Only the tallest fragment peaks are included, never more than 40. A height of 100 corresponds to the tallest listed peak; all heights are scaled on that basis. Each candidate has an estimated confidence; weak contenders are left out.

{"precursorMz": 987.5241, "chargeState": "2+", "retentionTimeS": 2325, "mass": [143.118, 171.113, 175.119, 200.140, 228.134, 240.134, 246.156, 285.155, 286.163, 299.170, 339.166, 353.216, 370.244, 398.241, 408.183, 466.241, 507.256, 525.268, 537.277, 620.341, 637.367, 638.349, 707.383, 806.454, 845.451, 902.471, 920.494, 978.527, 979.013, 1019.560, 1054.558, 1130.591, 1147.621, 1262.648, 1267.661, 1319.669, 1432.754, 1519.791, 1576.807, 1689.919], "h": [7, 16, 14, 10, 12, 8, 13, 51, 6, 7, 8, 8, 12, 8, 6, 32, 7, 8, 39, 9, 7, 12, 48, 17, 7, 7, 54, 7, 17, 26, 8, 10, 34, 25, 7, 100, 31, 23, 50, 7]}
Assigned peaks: a2 = 143.118 | b2 = 171.113 | y1 = 175.119 | int. NL-CO = 200.140 | int. NL = 228.134 | y2 = 246.156 | b3 = 285.155 | int. ANL = 299.170 | a4 = 370.244 | b4 = 398.241 | y4 = 466.241 | b6-NH3 = 525.268 | y5 = 537.277 | b7-H2O = 637.367 | b7-NH3 = 638.349 | y6 = 707.383 | y7 = 806.454 | y16 2+ = 845.451 | y17 2+ = 902.471 | y8 = 920.494 | prec-H2O 2+ = 978.527 | prec-NH3 2+ = 979.013 | y9 = 1019.560 | b11 = 1054.558 | y10-NH3 = 1130.591 | y10 = 1147.621 | y11 = 1262.648 | b13 = 1267.661 | y12 = 1319.669 | y13 = 1432.754 | y14 = 1519.791 | y15 = 1576.807
ID: VANLGSLGDQVNVK(ac)AGYAR
Posterior probability: 90%
Formula: C85H140N26O28; Calculated monoisotopic mass: 1973.0330 Da; Mass error: +0.3 ppm; Bonds covered: 16 of 18; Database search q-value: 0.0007; Residues whose order the peaks leave open: V1-A2, G16-Y17

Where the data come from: Digest: trypsin. Fragmentation type: HCD.